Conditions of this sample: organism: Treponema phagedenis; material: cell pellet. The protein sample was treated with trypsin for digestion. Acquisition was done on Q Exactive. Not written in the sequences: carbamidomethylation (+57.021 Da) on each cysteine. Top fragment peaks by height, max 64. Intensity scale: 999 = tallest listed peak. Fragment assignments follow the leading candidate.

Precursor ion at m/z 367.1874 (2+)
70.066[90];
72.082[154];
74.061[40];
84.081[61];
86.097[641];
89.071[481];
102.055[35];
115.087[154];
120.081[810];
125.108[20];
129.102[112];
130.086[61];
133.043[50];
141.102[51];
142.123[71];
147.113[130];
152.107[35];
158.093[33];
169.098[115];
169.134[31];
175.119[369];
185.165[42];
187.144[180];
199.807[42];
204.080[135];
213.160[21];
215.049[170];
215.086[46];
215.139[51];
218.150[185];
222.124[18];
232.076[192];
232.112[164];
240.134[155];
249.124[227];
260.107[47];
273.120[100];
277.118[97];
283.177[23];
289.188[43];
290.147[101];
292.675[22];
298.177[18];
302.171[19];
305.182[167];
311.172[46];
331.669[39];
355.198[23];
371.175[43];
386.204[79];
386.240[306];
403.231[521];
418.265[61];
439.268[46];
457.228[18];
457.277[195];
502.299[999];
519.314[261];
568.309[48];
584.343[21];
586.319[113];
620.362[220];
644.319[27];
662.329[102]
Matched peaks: [(175.119, "y1"), (403.231, "y3"), (662.329, "y6"), (331.669, "y6 2+"), (260.107, "b3"), (158.093, "y1-NH3"), (386.204, "y3-NH3"), (644.319, "y6-H2O"), (232.112, "a3"), (86.097, "imm L/I")]
Leading candidate: AMGADIR, likely; AMGAIDR, unlikely
Two adjacent residues could be the other way round.
Precursor neutral mass: 732.360 Da